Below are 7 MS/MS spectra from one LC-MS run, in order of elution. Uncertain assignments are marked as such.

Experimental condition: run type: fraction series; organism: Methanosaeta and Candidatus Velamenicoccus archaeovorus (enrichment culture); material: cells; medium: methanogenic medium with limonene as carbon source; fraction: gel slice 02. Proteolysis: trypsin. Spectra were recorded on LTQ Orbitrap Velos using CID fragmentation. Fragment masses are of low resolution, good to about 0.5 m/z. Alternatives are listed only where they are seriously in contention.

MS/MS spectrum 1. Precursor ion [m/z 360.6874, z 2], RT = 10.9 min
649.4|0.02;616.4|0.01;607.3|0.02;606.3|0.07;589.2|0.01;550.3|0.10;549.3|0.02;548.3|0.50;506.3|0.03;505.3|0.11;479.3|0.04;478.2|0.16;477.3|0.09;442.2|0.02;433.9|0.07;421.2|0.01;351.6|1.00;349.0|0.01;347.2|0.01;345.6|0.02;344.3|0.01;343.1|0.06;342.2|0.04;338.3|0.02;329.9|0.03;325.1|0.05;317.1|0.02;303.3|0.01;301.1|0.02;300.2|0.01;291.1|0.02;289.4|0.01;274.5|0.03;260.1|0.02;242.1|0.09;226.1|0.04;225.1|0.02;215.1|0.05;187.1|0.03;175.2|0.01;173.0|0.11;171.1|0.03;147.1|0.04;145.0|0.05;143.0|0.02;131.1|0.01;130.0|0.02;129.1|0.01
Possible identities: {"ATAWSGK": "75%", "other": "25%"}
Peaks accounted for:
649.4|0.02 y6;616.4|0.01 ?;607.3|0.02 ?;606.3|0.07 ?;589.2|0.01 ?;550.3|0.10 ?;549.3|0.02 y5 M+1;548.3|0.50 y5;506.3|0.03 ?;505.3|0.11 ?;479.3|0.04 ?;478.2|0.16 ?;477.3|0.09 y4;442.2|0.02 ?;433.9|0.07 ?;421.2|0.01 ?;351.6|1.00 prec-H2O^2;349.0|0.01 ?;347.2|0.01 ?;345.6|0.02 ?;344.3|0.01 ?;343.1|0.06 ?;342.2|0.04 ?;338.3|0.02 ?;329.9|0.03 ?;325.1|0.05 y6^2;317.1|0.02 ?;303.3|0.01 ?;301.1|0.02 ?;300.2|0.01 ?;291.1|0.02 ?;289.4|0.01 ?;274.5|0.03 ?;260.1|0.02 ?;242.1|0.09 ?;226.1|0.04 b3-H2O;225.1|0.02 ?;215.1|0.05 ?;187.1|0.03 y2-NH3;175.2|0.01 ?;173.0|0.11 b2;171.1|0.03 ?;147.1|0.04 y1;145.0|0.05 a2;143.0|0.02 ?;131.1|0.01 ?;130.0|0.02 ?;129.1|0.01 ?

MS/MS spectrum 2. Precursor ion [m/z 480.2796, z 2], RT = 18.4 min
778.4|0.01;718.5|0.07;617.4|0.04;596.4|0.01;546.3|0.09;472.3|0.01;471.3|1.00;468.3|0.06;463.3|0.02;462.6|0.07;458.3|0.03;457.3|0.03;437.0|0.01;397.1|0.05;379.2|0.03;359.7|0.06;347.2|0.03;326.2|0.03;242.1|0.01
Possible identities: {"QITAAQSLK": "90%"}
Calculated mass: 958.5447 Da
Explained intensity: 87%
Order not shown by the fragments: Q1-I2, A5-Q6, S7-K9
Peaks accounted for:
778.4|0.01 ?;718.5|0.07 y7;617.4|0.04 y6;596.4|0.01 b6-NH3;546.3|0.09 y5;472.3|0.01 ?;471.3|1.00 prec-H2O^2;468.3|0.06 b5-NH3;463.3|0.02 ?;462.6|0.07 ?;458.3|0.03 ?;457.3|0.03 ?;437.0|0.01 ?;397.1|0.05 b4-NH3;379.2|0.03 ?;359.7|0.06 y7^2;347.2|0.03 y3;326.2|0.03 b3-NH3;242.1|0.01 ?

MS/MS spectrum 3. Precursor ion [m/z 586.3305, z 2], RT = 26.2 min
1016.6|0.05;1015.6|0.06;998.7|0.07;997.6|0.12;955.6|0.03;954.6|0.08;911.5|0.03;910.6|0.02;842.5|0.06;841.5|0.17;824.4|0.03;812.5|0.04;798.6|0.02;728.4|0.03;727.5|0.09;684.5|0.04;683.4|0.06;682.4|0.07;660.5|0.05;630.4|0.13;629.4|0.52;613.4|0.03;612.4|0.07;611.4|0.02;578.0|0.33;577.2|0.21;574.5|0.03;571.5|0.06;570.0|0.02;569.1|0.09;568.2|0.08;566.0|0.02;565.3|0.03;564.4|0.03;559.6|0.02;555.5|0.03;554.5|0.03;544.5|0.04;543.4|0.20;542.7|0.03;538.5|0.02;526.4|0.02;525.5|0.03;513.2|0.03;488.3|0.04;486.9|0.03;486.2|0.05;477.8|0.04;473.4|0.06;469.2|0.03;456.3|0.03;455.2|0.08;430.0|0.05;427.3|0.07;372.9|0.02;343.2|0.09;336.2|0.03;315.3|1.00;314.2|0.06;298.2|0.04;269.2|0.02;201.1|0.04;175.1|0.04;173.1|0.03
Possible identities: {"SLINDGQLRR": "98%"}
Calculated mass: 1170.6469 Da
Explained intensity: 59%
Order not shown by the fragments: S1-L2, I3-D5, G6-Q7
Peaks accounted for:
1016.6|0.05 ?;1015.6|0.06 ?;998.7|0.07 b9 M+1;997.6|0.12 b9;955.6|0.03 y8-NH3 M+1;954.6|0.08 y8-NH3;911.5|0.03 ?;910.6|0.02 ?;842.5|0.06 b8 M+1;841.5|0.17 b8;824.4|0.03 b8-NH3;812.5|0.04 ?;798.6|0.02 ?;728.4|0.03 b7;727.5|0.09 y6-NH3;684.5|0.04 ?;683.4|0.06 ?;682.4|0.07 ?;660.5|0.05 ?;630.4|0.13 y5 M+1;629.4|0.52 y5;613.4|0.03 y5-NH3 M+1;612.4|0.07 y5-NH3;611.4|0.02 y5-H2O;578.0|0.33 ?;577.2|0.21 prec-H2O^2;574.5|0.03 ?;571.5|0.06 ?;570.0|0.02 ?;569.1|0.09 ?;568.2|0.08 ?;566.0|0.02 ?;565.3|0.03 ?;564.4|0.03 ?;559.6|0.02 ?;555.5|0.03 ?;554.5|0.03 ?;544.5|0.04 b5 M+1;543.4|0.20 b5;542.7|0.03 ?;538.5|0.02 ?;526.4|0.02 ?;525.5|0.03 ?;513.2|0.03 ?;488.3|0.04 ?;486.9|0.03 ?;486.2|0.05 ?;477.8|0.04 ?;473.4|0.06 ?;469.2|0.03 ?;456.3|0.03 ?;455.2|0.08 ?;430.0|0.05 ?;427.3|0.07 y3-NH3;372.9|0.02 ?;343.2|0.09 ?;336.2|0.03 ?;315.3|1.00 y5^2;314.2|0.06 ?;298.2|0.04 ?;269.2|0.02 ?;201.1|0.04 b2;175.1|0.04 y1;173.1|0.03 ?

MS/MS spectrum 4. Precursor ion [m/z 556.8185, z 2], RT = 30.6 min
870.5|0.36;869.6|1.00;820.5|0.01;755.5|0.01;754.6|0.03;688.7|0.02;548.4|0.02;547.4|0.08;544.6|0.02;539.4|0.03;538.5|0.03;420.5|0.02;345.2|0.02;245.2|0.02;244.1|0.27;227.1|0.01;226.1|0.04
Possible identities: {"REELLIDPK": "55%", "other": "45%"}
Peaks accounted for:
870.5|0.36 b7 M+1;869.6|1.00 b7;820.5|0.01 ?;755.5|0.01 b6 M+1;754.6|0.03 b6;688.7|0.02 ?;548.4|0.02 ?;547.4|0.08 prec-H2O^2;544.6|0.02 ?;539.4|0.03 ?;538.5|0.03 ?;420.5|0.02 ?;345.2|0.02 ?;245.2|0.02 ?;244.1|0.27 y2;227.1|0.01 ?;226.1|0.04 y2-H2O

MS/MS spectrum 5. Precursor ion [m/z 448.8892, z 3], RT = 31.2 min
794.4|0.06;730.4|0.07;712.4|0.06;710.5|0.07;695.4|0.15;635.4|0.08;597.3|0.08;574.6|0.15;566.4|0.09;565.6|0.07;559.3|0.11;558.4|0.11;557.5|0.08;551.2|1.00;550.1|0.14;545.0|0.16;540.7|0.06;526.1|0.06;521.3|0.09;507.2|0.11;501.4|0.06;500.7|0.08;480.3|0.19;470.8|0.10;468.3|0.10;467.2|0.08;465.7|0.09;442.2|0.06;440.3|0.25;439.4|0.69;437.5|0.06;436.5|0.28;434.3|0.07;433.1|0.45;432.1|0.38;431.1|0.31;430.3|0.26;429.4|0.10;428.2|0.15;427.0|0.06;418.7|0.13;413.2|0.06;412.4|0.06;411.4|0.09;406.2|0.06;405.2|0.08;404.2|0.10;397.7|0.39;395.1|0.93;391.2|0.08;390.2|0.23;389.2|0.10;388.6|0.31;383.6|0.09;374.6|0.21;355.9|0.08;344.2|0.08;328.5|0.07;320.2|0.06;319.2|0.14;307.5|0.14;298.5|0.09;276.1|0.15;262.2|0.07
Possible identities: unidentified

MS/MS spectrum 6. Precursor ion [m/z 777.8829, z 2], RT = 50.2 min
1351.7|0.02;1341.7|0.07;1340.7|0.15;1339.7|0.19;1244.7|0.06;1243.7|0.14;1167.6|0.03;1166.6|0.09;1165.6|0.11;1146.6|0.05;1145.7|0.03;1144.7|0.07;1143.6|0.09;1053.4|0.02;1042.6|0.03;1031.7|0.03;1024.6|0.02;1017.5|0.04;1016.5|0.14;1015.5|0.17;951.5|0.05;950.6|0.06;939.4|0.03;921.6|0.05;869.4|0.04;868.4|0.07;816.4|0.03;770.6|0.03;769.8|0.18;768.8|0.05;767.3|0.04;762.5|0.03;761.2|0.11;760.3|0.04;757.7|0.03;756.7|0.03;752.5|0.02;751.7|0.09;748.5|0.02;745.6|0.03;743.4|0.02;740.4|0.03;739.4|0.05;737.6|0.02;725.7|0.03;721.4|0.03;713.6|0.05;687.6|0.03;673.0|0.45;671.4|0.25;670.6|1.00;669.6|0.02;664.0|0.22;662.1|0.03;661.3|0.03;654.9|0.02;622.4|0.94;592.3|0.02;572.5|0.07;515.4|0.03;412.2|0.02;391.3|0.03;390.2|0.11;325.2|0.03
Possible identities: {"SQPVKFEFSDWGK": "99%"}
Calculated mass: 1553.7514 Da
Explained intensity: 44%
Order not shown by the fragments: S1-Q2, P3-V4, S9-D10, G12-K13
Peaks accounted for:
1351.7|0.02 b11;1341.7|0.07 ?;1340.7|0.15 y11 M+1;1339.7|0.19 y11;1244.7|0.06 ?;1243.7|0.14 ?;1167.6|0.03 ?;1166.6|0.09 b10 M+1;1165.6|0.11 b10;1146.6|0.05 ?;1145.7|0.03 ?;1144.7|0.07 y9 M+1;1143.6|0.09 y9;1053.4|0.02 ?;1042.6|0.03 ?;1031.7|0.03 ?;1024.6|0.02 ?;1017.5|0.04 ?;1016.5|0.14 y8 M+1;1015.5|0.17 y8;951.5|0.05 ?;950.6|0.06 ?;939.4|0.03 ?;921.6|0.05 ?;869.4|0.04 y7 M+1;868.4|0.07 y7;816.4|0.03 b7;770.6|0.03 ?;769.8|0.18 prec-NH3^2;768.8|0.05 ?;767.3|0.04 ?;762.5|0.03 ?;761.2|0.11 ?;760.3|0.04 ?;757.7|0.03 ?;756.7|0.03 ?;752.5|0.02 ?;751.7|0.09 ?;748.5|0.02 ?;745.6|0.03 ?;743.4|0.02 ?;740.4|0.03 y6 M+1;739.4|0.05 y6;737.6|0.02 ?;725.7|0.03 ?;721.4|0.03 y6-H2O;713.6|0.05 ?;687.6|0.03 ?;673.0|0.45 ?;671.4|0.25 ?;670.6|1.00 y11^2;669.6|0.02 ?;664.0|0.22 ?;662.1|0.03 ?;661.3|0.03 ?;654.9|0.02 ?;622.4|0.94 ?;592.3|0.02 y5;572.5|0.07 y9^2;515.4|0.03 ?;412.2|0.02 b4;391.3|0.03 y3 M+1;390.2|0.11 y3;325.2|0.03 ?

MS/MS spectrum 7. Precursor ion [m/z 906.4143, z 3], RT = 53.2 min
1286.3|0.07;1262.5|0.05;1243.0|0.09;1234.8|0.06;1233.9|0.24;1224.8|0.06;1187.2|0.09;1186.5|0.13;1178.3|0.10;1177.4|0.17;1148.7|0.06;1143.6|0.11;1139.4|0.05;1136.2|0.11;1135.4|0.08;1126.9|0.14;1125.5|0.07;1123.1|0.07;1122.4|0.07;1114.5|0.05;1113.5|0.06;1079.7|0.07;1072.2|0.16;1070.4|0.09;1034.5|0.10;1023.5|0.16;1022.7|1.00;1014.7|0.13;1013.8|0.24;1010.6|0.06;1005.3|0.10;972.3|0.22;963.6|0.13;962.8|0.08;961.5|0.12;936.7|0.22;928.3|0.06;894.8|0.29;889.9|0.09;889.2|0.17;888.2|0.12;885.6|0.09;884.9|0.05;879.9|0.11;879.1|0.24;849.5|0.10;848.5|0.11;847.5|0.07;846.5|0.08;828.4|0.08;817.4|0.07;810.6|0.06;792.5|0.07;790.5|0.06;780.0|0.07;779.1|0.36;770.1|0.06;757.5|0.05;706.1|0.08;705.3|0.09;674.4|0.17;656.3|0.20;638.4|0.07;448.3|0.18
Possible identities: {"MTIQTVTADSIM[+15.9949]M[+15.9949]NNEDNDITLSK": "99%"}
Calculated mass: 2716.2241 Da
Explained intensity: 49%
Order not shown by the fragments: M1-Q4, S10-I11, E16-D17, N18-I20, T21-S23
Peaks accounted for:
1286.3|0.07 b23^2;1262.5|0.05 y11;1243.0|0.09 y22^2 or b22^2;1234.8|0.06 ?;1233.9|0.24 ?;1224.8|0.06 ?;1187.2|0.09 ?;1186.5|0.13 y21^2 or b21^2;1178.3|0.10 ?;1177.4|0.17 ?;1148.7|0.06 y10;1143.6|0.11 b11-H2O;1139.4|0.05 ?;1136.2|0.11 ?;1135.4|0.08 ?;1126.9|0.14 ?;1125.5|0.07 ?;1123.1|0.07 ?;1122.4|0.07 y20^2;1114.5|0.05 ?;1113.5|0.06 y20-H2O^2;1079.7|0.07 ?;1072.2|0.16 y19^2;1070.4|0.09 ?;1034.5|0.10 y9;1023.5|0.16 ?;1022.7|1.00 y18^2;1014.7|0.13 ?;1013.8|0.24 ?;1010.6|0.06 ?;1005.3|0.10 ?;972.3|0.22 y17^2;963.6|0.13 ?;962.8|0.08 ?;961.5|0.12 b9;936.7|0.22 y16^2;928.3|0.06 ?;894.8|0.29 ?;889.9|0.09 ?;889.2|0.17 ?;888.2|0.12 ?;885.6|0.09 ?;884.9|0.05 ?;879.9|0.11 ?;879.1|0.24 y15^2;849.5|0.10 ?;848.5|0.11 ?;847.5|0.07 ?;846.5|0.08 b8;828.4|0.08 b8-H2O;817.4|0.07 ?;810.6|0.06 ?;792.5|0.07 ?;790.5|0.06 y7;780.0|0.07 ?;779.1|0.36 y13^2;770.1|0.06 ?;757.5|0.05 b7-H2O;706.1|0.08 ?;705.3|0.09 y12^2;674.4|0.17 b6;656.3|0.20 b6-H2O;638.4|0.07 ?;448.3|0.18 y4